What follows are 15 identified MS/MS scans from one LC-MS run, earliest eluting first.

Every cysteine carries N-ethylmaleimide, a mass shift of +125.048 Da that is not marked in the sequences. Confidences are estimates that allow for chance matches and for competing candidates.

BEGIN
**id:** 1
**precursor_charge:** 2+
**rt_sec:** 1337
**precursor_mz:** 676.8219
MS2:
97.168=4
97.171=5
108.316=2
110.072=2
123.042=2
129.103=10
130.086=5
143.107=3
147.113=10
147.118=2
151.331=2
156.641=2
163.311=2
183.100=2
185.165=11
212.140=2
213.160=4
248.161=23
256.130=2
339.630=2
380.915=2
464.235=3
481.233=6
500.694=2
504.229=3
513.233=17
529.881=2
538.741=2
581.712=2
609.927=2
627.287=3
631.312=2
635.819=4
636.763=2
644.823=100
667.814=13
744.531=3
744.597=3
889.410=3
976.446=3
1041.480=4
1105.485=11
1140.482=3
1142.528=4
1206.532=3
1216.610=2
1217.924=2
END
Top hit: VIDERM[+15.9949]ESETK
P(correct): 99%
Monoisotopic mass: 1351.6289 Da | Protein's organism: Drosophila melanogaster
Marked peaks:
- 129.103: y1-H2O
- 130.086: y1-NH3
- 147.113: y1
- 185.165: a2
- 213.160: b2
- 248.161: y2
- 464.235: y4
- 481.233: y8-CH4SO++
- 504.229: y8-H2O++
- 513.233: y8++
- 627.287: y10++
- 644.823: precursor-CH4SO++
- 667.814: precursor-H2O++
- 889.410: b7
- 976.446: b8
- 1041.480: b9-CH4SO
- 1105.485: b9
- 1140.482: y9
- 1142.528: b10-CH4SO
- 1206.532: b10

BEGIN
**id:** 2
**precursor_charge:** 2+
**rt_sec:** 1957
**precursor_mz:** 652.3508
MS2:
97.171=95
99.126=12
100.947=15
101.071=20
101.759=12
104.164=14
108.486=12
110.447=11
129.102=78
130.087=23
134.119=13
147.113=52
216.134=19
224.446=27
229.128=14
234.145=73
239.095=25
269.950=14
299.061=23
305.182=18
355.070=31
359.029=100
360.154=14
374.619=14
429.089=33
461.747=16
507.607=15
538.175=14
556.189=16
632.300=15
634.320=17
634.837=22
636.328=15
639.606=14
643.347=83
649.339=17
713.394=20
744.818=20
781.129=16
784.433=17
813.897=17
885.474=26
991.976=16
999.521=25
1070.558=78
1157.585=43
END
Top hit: VNTRLEATNASK
P(correct): 99%
Monoisotopic mass: 1302.6892 Da | Protein's organism: Drosophila melanogaster
Marked peaks:
- 129.102: y1-H2O
- 130.087: y1-NH3
- 147.113: y1
- 216.134: y2-H2O
- 234.145: y2
- 305.182: y3
- 643.347: precursor-H2O++
- 713.394: b6
- 784.433: b7
- 885.474: b8
- 999.521: b9
- 1070.558: b10
- 1157.585: b11

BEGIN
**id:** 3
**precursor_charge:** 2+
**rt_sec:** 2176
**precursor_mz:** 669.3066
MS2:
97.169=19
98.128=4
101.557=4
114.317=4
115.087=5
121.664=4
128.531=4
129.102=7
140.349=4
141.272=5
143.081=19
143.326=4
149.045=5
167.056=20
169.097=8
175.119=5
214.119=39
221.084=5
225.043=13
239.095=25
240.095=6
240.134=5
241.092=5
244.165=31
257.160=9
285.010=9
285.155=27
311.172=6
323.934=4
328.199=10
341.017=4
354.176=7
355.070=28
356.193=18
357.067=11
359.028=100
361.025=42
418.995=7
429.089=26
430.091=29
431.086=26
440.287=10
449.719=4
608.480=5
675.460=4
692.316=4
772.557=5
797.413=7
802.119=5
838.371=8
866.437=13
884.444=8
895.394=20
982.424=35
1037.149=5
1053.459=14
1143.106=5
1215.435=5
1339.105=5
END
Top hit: ANVACTLHCR
P(correct): 90%
Monoisotopic mass: 1336.6016 Da | Protein's organism: Drosophila melanogaster
Marked peaks:
- 175.119: y1
- 257.160: a3
- 285.155: b3
- 328.199: a4
- 356.193: b4
- 982.424: y6
- 1053.459: y7

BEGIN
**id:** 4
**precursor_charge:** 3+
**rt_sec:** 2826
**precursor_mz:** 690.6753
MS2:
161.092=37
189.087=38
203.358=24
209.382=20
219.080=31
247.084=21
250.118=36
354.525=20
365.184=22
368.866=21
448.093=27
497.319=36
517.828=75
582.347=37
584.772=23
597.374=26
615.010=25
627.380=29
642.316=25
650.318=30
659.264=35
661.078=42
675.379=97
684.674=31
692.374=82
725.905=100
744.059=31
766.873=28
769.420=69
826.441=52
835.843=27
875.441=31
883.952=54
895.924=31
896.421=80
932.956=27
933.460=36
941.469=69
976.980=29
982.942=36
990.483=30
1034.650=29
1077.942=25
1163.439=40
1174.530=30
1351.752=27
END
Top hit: TSDDNSTGEEPQLAKPKPR
P(correct): 99%
Monoisotopic mass: 2069.0025 Da | Protein's organism: Drosophila melanogaster
Marked peaks:
- 161.092: a2
- 189.087: b2
- 497.319: y4
- 517.828: y9++
- 582.347: y10++
- 675.379: y12++
- 684.674: precursor-H2O+++
- 725.905: y13++
- 769.420: y14++
- 826.441: y15++
- 875.441: y16-NH3++
- 883.952: y16++
- 932.956: y17-NH3++
- 933.460: y17-NH3++ iso1
- 941.469: y17++
- 1034.650: y9

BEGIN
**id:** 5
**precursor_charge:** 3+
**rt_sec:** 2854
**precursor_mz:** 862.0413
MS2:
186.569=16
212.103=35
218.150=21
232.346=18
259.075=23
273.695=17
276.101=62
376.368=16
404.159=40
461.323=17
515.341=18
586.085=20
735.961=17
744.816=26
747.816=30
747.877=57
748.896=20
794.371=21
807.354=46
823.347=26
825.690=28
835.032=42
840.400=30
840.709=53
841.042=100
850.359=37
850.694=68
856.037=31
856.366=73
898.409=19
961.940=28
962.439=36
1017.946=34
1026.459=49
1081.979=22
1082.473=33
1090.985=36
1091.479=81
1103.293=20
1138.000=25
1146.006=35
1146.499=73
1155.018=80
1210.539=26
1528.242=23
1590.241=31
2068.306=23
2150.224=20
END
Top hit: M[+15.9949]QQEEQDQEQDKEKDEFNAAK
P(correct): 90%
Monoisotopic mass: 2583.1031 Da
Marked peaks:
- 212.103: b2-CH4SO
- 218.150: y2
- 259.075: b2-NH3
- 276.101: b2
- 404.159: b3
- 794.371: y7
- 840.400: y14++
- 840.709: precursor-CH4SO+++
- 841.042: precursor-CH4SO+++ iso1
- 856.037: precursor-H2O+++
- 856.366: precursor-NH3+++
- 961.940: y16++
- 962.439: y16++ iso1
- 1017.946: y17-NH3++
- 1026.459: y17++
- 1081.979: y18-H2O++
- 1082.473: y18-NH3++
- 1090.985: y18++
- 1091.479: y18++ iso1
- 1146.006: y19-H2O++
- 1146.499: y19-NH3++
- 1155.018: y19++
- 1210.539: y20-NH3++

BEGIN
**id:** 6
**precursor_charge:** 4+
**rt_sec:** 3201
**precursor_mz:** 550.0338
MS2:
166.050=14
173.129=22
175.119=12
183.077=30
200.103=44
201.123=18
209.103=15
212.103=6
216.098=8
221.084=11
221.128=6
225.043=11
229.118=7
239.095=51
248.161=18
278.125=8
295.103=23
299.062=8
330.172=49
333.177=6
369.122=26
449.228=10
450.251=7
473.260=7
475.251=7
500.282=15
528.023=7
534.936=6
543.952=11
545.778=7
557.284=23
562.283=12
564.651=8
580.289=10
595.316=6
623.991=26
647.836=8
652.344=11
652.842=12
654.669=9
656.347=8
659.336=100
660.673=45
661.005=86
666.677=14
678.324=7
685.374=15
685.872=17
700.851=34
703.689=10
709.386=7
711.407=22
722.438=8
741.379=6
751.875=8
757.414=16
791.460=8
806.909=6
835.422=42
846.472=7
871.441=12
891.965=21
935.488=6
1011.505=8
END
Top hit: AQQSIGNEPKKEEVPSAAGEK
P(correct): 99%
Monoisotopic mass: 2196.1022 Da | Protein's organism: Drosophila melanogaster
Marked peaks:
- 183.077: b2-NH3
- 200.103: b2
- 330.172: y7++
- 333.177: y3
- 475.251: y5
- 545.778: precursor-NH3++++
- 557.284: y16+++
- 562.283: y6
- 623.991: y18+++
- 659.336: y7
- 666.677: y19+++
- 685.374: y13++
- 685.872: y13++ iso1
- 711.407: PKKEEV internal
- 741.379: y8-NH3
- 806.909: y15++
- 835.422: y16++
- 891.965: y17++
- 935.488: y18++

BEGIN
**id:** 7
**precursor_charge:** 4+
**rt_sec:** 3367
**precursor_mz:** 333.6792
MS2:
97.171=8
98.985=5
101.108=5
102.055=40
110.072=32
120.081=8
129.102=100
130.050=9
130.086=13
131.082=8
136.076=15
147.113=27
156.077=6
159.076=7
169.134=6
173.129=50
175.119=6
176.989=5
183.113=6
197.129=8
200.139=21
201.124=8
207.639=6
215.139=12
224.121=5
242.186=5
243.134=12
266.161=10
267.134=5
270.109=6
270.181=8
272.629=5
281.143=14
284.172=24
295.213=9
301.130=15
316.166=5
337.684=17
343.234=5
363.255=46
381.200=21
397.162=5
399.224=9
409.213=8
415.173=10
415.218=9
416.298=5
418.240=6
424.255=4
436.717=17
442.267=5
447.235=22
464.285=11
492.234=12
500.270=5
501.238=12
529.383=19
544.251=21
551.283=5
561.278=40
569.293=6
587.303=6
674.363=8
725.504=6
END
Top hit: AKLEESLNYHK
P(correct): 99%
Monoisotopic mass: 1330.6881 Da | Protein's organism: Drosophila melanogaster
Marked peaks:
- 101.108: Imm-K
- 102.055: Imm-E
- 110.072: Imm-H
- 129.102: y1-H2O
- 130.086: y1-NH3
- 136.076: Imm-Y
- 147.113: y1
- 183.113: b2-NH3
- 200.139: b2
- 224.121: y3++
- 266.161: y2-H2O
- 272.629: y4-NH3++
- 281.143: y4++
- 284.172: y2
- 295.213: b3-H2O
- 337.684: y5++
- 381.200: y6++
- 415.173: NYH internal
- 424.255: b4-H2O
- 436.717: y7-H2O++
- 442.267: b4
- 447.235: y3
- 500.270: KLEE internal
- 501.238: y8-H2O++
- 544.251: y4-NH3
- 561.278: y4
- 674.363: y5

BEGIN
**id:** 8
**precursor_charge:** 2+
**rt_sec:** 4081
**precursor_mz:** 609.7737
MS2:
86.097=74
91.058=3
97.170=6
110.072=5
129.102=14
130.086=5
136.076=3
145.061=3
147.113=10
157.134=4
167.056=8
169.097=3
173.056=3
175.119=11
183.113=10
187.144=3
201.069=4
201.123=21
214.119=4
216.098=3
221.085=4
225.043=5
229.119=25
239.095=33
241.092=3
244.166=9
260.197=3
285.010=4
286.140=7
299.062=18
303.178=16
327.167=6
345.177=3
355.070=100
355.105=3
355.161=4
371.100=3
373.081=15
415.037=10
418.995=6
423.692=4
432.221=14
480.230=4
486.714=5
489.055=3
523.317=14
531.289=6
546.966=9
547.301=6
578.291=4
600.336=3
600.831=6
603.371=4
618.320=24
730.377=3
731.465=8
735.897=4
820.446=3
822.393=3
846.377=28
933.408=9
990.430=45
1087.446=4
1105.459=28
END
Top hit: LDGSCSVEQR
P(correct): 99%
Monoisotopic mass: 1217.5347 Da | Protein's organism: Drosophila melanogaster
Marked peaks:
- 86.097: Imm-L/I
- 145.061: GS internal
- 173.056: DG internal
- 175.119: y1
- 201.123: a2
- 229.119: b2
- 286.140: b3
- 303.178: y2
- 355.161: b4-H2O
- 423.692: y6++
- 432.221: y3
- 486.714: y8-H2O++
- 531.289: y4
- 618.320: y5
- 846.377: y6
- 933.408: y7
- 990.430: y8
- 1087.446: y9-H2O
- 1105.459: y9

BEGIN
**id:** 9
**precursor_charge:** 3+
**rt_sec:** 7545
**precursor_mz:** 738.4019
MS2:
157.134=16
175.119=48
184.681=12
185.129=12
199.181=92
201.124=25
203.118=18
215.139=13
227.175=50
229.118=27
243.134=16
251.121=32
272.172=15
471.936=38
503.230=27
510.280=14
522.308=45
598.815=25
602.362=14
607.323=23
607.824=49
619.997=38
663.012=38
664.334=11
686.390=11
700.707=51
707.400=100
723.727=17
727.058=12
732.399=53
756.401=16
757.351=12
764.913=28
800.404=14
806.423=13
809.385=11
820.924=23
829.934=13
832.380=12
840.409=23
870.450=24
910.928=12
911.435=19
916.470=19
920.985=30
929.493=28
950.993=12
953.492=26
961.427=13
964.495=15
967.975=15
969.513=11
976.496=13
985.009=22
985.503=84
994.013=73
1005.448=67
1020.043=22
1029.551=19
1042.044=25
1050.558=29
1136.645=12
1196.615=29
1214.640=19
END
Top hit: ILETVEDIQERREQVLSR
P(correct): 99%
Monoisotopic mass: 2212.1812 Da | Protein's organism: Drosophila melanogaster
Marked peaks:
- 175.119: y1
- 199.181: a2
- 201.124: TV internal
- 215.139: LE-CO internal
- 227.175: b2
- 229.118: VE internal
- 243.134: LE internal
- 522.308: y8++
- 602.362: y5
- 619.997: y15+++
- 663.012: y16+++
- 700.707: y17+++
- 707.400: y11++
- 732.399: precursor-H2O+++
- 756.401: y12-NH3++
- 764.913: y12++
- 800.404: b7
- 806.423: b13++
- 820.924: y13-NH3++
- 870.450: b14++
- 920.985: y15-NH3++
- 929.493: y15++
- 985.009: y16-H2O++
- 985.503: y16-NH3++
- 994.013: y16++
- 1020.043: b17++
- 1042.044: y17-NH3++
- 1050.558: y17++

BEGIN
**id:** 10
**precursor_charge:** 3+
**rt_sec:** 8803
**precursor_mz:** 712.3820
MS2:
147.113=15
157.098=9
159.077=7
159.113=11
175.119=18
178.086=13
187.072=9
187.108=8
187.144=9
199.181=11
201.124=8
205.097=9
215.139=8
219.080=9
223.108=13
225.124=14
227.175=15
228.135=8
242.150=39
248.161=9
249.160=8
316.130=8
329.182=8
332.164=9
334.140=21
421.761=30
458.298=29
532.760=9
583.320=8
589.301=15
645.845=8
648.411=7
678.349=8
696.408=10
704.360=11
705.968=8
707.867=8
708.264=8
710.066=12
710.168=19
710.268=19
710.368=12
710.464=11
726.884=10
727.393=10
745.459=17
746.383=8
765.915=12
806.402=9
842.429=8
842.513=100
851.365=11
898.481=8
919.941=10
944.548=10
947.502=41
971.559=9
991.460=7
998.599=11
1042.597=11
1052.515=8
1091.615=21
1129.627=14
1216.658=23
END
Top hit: LQSYLSNLSSAEPPPIYKK
P(correct): 99%
Monoisotopic mass: 2134.1310 Da | Protein's organism: Drosophila melanogaster
Marked peaks:
- 147.113: y1
- 225.124: b2-NH3
- 242.150: b2
- 329.182: b3
- 421.761: y7++
- 648.411: y5
- 696.408: PPPIYK internal
- 745.459: y6
- 765.915: y14++
- 806.402: b7
- 842.513: y7
- 947.502: y17++
- 971.559: y8
- 1042.597: y9
- 1129.627: y10
- 1216.658: y11

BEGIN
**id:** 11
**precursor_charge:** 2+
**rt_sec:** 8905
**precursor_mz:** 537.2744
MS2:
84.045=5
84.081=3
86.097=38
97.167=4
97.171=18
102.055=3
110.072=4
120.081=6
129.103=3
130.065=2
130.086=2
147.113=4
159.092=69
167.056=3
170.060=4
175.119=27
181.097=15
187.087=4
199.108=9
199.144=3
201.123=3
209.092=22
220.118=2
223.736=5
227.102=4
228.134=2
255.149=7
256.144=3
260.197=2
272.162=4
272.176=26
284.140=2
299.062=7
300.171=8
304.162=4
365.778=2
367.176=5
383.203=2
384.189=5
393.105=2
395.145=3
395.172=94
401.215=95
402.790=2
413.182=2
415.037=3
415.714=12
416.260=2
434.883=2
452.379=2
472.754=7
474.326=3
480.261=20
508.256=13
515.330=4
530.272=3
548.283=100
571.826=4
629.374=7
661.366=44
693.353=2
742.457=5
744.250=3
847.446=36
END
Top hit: EPWLFPER
P(correct): 99%
Monoisotopic mass: 1072.5342 Da | Protein's organism: Drosophila melanogaster
Marked peaks:
- 84.045: Imm-E-H2O
- 86.097: Imm-L/I
- 102.055: a1
- 120.081: Imm-F
- 159.092: Imm-W
- 175.119: y1
- 199.108: a2
- 209.092: b2-H2O
- 227.102: b2
- 256.144: PW-CO internal
- 272.176: WL-CO internal
- 284.140: PW internal
- 300.171: WL internal
- 304.162: y2
- 383.203: y3-H2O
- 384.189: y3-NH3
- 395.172: b3-H2O
- 401.215: y3
- 413.182: b3
- 415.714: y6-NH3++
- 472.754: y7++
- 508.256: b4-H2O
- 530.272: y4-H2O
- 548.283: y4
- 661.366: y5
- 847.446: y6

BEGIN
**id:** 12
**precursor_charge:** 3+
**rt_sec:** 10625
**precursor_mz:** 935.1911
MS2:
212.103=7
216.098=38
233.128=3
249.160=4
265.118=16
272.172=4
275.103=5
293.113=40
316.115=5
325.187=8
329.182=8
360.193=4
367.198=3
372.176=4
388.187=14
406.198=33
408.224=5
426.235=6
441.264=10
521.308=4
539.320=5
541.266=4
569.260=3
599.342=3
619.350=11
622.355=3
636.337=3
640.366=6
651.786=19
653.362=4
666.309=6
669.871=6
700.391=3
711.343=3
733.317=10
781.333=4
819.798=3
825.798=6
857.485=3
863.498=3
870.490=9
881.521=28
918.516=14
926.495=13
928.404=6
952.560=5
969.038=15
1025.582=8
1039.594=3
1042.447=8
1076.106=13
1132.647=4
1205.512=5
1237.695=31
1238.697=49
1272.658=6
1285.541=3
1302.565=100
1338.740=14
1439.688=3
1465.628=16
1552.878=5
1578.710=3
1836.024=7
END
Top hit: TNLPNLTITPSVTITPTSAPPSSLKPR
P(correct): 99%
Monoisotopic mass: 2802.5491 Da | Protein's organism: Drosophila melanogaster
Marked peaks:
- 216.098: b2
- 272.172: y2
- 325.187: NLP internal
- 329.182: b3
- 408.224: b4-H2O
- 426.235: b4
- 441.264: y8++
- 539.320: PNLTI internal
- 599.342: PSVTIT internal
- 619.350: y12++
- 636.337: b6-NH3
- 640.366: PNLTIT internal
- 653.362: b6
- 669.871: y13++
- 825.798: y24+++
- 863.498: y25+++
- 881.521: y8
- 918.516: y18++
- 952.560: y9
- 969.038: y19++
- 1025.582: y20++
- 1039.594: y10
- 1076.106: y21++
- 1132.647: y22++
- 1237.695: y12
- 1338.740: y13
- 1552.878: y15
- 1836.024: y18

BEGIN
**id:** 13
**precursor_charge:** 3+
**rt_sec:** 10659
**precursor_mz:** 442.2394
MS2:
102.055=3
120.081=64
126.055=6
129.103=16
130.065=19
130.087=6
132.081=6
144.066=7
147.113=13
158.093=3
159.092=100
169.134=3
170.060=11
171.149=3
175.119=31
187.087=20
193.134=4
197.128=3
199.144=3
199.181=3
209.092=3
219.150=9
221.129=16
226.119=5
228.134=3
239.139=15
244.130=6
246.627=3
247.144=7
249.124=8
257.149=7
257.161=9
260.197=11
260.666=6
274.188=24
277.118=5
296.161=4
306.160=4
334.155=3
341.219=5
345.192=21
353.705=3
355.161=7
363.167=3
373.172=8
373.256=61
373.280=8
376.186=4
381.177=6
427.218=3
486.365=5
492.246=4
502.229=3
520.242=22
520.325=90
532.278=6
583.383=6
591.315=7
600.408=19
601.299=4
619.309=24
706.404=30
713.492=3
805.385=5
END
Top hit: DKEFVWFVVR
P(correct): 99%
Monoisotopic mass: 1323.6976 Da | Protein's organism: Drosophila melanogaster
Marked peaks:
- 102.055: Imm-E
- 120.081: Imm-F
- 158.093: y1-NH3
- 159.092: Imm-W
- 171.149: VV-CO internal
- 175.119: y1
- 187.087: b3++
- 199.144: VV internal
- 219.150: FV-CO internal
- 226.119: b2-H2O
- 244.130: b2
- 247.144: FV internal
- 249.124: EF-CO internal
- 257.161: y2-NH3
- 260.666: y4++
- 274.188: y2
- 277.118: EF internal
- 306.160: WF-CO internal
- 334.155: WF internal
- 345.192: y5-NH3++
- 353.705: y5++
- 355.161: b3-H2O
- 373.172: b3
- 373.256: y3
- 376.186: EFV internal
- 492.246: a4
- 502.229: b4-H2O
- 520.242: b4
- 520.325: y4
- 591.315: a5
- 601.299: b5-H2O
- 619.309: b5
- 706.404: y5
- 805.385: b6

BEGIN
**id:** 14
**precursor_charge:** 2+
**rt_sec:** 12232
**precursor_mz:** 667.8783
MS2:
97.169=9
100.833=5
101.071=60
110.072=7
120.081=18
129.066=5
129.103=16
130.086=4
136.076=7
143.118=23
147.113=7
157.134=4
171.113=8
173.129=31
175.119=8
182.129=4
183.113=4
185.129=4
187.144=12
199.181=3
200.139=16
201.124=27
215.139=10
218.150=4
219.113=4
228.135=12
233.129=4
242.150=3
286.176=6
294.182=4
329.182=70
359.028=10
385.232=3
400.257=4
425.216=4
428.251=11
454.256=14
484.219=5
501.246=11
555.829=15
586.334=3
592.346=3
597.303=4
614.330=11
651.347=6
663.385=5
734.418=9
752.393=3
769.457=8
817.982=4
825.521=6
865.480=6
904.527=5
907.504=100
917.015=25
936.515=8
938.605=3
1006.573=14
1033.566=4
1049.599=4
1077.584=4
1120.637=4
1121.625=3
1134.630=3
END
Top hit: SLQVPFANAIFK
P(correct): 99%
Monoisotopic mass: 1333.7394 Da | Protein's organism: Drosophila melanogaster
Marked peaks:
- 101.071: Imm-Q
- 120.081: Imm-F
- 129.103: y1-H2O
- 130.086: y1-NH3
- 147.113: y1
- 157.134: AI-CO internal
- 173.129: a2
- 183.113: b2-H2O
- 185.129: AI internal
- 200.139: QV-CO internal
- 201.124: b2
- 219.113: FA internal
- 228.135: QV internal
- 242.150: LQ internal
- 294.182: y2
- 329.182: b3
- 400.257: a4
- 428.251: b4
- 454.256: y8++
- 501.246: PFANA internal
- 592.346: y5
- 614.330: PFANAI internal
- 663.385: y6
- 907.504: y8
- 1006.573: y9
- 1134.630: y10

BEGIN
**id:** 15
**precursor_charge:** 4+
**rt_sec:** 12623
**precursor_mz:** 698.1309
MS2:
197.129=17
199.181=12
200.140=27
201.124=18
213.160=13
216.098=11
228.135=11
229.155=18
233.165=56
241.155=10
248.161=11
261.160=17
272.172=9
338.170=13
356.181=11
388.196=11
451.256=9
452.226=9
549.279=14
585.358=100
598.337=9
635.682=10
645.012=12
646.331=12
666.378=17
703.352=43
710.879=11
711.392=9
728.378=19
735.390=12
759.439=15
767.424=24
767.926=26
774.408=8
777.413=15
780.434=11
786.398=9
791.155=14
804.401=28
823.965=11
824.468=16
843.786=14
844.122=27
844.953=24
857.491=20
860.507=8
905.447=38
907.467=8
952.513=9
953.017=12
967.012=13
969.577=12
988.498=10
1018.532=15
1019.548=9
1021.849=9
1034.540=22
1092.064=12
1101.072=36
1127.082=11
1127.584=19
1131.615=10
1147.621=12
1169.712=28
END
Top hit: LFSLKPGNPFEDIALIDALHNHVTK
P(correct): 90%
Monoisotopic mass: 2788.4912 Da
Marked peaks:
- 233.165: a2
- 248.161: y2
- 261.160: b2
- 451.256: y8-H2O++
- 452.226: NHVT internal
- 598.337: y5
- 645.012: y17+++
- 666.378: y12++
- 735.390: y6
- 780.434: y14++
- 843.786: y23+++
- 844.122: y23+++ iso1
- 844.953: y15++
- 857.491: b8
- 967.012: y17++
- 1019.548: b19-NH3++
- 1034.540: y9
- 1092.064: y20-H2O++
- 1101.072: y20++
- 1147.621: y10

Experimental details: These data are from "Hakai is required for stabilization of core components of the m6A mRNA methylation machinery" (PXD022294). The sample was prepared from Drosophila melanogaster. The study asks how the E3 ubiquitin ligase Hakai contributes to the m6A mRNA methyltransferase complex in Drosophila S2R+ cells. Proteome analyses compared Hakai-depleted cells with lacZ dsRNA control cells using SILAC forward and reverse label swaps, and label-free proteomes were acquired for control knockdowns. The sample: strain: S2R+; material: cells; genotype: control knockdown (lacZ dsRNA). Digestion was done with trypsin. MS2 spectra: HCD, acquired on Q Exactive Plus.